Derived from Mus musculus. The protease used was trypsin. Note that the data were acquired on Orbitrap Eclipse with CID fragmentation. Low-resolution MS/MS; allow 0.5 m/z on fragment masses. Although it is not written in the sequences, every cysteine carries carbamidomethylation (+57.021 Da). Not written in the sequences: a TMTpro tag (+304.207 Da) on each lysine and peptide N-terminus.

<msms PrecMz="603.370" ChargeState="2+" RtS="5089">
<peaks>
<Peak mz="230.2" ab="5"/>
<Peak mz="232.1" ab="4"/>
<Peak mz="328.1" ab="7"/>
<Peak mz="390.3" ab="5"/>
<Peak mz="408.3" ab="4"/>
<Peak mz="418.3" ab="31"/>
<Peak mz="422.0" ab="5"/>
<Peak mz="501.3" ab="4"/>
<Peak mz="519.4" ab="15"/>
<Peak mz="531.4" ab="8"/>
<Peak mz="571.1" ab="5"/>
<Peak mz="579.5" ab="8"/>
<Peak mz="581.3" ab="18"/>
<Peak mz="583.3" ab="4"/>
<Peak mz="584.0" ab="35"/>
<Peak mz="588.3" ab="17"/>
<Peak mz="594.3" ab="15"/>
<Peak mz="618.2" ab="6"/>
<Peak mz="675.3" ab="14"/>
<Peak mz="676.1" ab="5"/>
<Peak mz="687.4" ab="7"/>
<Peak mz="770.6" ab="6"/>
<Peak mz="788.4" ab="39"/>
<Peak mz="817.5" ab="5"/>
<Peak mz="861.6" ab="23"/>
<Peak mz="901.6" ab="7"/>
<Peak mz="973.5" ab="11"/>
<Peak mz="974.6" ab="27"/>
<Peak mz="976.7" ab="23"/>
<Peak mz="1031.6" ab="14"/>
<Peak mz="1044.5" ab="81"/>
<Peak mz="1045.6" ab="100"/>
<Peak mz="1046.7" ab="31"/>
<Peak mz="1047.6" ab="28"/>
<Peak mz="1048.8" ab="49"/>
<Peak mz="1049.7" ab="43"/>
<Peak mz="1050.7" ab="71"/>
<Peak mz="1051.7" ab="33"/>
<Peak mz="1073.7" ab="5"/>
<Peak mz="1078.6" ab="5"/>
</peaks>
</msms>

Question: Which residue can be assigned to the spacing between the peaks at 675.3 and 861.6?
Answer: Between the peaks lies a gap of 186.3, matching tryptophan (W), for which the residue mass is 186.1.

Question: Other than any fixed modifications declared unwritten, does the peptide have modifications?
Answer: The answer is no.

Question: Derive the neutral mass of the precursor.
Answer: Applying (m/z − 1.00728) × 2 yields 1204.725 Da.

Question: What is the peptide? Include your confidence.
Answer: LTVGWLGR - confident

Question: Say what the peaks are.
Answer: 788.4 is y7; 418.3 is b1; 974.6 is b6; 861.6 is b5; 588.3 is y5; 594.3 is precursor-H2O²⁺; 519.4 is b2; 1031.6 is b7; 675.3 is b4; 531.4 is y4; 328.1 is y3-NH3; 687.4 is y6; 770.6 is y7-H2O; 390.3 is a1; 232.1 is y2; 501.3 is b2-H2O

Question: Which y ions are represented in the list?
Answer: y2, y4, y5, y6 and y7.

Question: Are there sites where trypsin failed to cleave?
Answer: None present.